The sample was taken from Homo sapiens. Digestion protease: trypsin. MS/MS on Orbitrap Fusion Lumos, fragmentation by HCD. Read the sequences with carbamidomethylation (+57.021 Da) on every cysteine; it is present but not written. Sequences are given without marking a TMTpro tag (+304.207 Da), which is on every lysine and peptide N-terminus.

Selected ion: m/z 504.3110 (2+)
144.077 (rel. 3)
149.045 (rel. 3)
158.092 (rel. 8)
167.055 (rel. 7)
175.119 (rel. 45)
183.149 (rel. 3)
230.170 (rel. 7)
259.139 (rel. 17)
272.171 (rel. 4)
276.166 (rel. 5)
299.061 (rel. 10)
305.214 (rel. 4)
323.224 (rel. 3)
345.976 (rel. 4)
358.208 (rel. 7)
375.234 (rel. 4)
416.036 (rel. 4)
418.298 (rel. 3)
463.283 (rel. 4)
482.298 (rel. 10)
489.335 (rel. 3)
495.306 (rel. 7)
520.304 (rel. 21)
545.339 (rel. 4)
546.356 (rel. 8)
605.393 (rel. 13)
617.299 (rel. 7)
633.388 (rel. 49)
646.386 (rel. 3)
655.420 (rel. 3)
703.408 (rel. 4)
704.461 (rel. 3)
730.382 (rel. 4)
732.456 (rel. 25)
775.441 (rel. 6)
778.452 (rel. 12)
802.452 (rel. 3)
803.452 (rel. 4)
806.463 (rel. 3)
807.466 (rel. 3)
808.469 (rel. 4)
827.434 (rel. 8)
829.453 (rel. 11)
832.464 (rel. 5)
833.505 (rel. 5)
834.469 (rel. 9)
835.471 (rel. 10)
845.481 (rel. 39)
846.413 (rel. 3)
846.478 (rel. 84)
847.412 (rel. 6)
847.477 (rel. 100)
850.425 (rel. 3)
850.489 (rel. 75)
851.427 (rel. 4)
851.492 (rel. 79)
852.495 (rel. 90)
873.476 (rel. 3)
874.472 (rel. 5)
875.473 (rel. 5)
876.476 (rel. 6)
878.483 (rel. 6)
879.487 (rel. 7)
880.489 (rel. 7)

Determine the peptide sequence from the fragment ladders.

The neutral mass of the precursor (m/z 504.3110, 2+) is 1006.607 Da.

Beginning at water plus a proton (19.018), read the y ions from the C-terminus:
y1 175.119: +156.101 = R
y2 276.166: +101.047 = T
y3 375.234: +99.068 = V
y5 545.339: +170.105 = a gap (could be A + V, or G + L/I, in either order)
y6 646.386: +101.047 = T
Intact peptide (MH+) less the final y ion: 361.23 = G with the terminal +304.21

Beginning at a proton (1.007), read the b ions from the N-terminus:
b2 463.283: +462.276 = a gap (could be A + S, or G + T, after taking off the terminal +304.21, in either order)
b3 520.304: +57.021 = G
b4 633.388: +113.084 = L/I
b5 732.456: +99.068 = V
b6 833.505: +101.049 = T
Delta (MH+ - H2O - last b): 156.10 = R

The matched sequence, GTGIVTR, has a theoretical mass of 1006.610 Da. These steps cannot tell L from I.

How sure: 99%
Fragment matches:
158.092,y(1)-NH3
175.119,y(1)
259.139,y(2)-NH3
276.166,y(2)
305.214,intact tag
358.208,y(3)-NH3
375.234,y(3)
463.283,b(2)
495.306,precursor-H2O++
520.304,b(3)
545.339,y(5)
605.393,a(4)
633.388,b(4)
646.386,y(6)
704.461,a(5)
732.456,b(5)
833.505,b(6)
Probably mixed in: IAGHPLAQNER, 3+, precursor 503.95. Ions: b(2) 489.335, b(3) 546.356, y(5) 617.299, y(6) 730.382, y(7) 827.434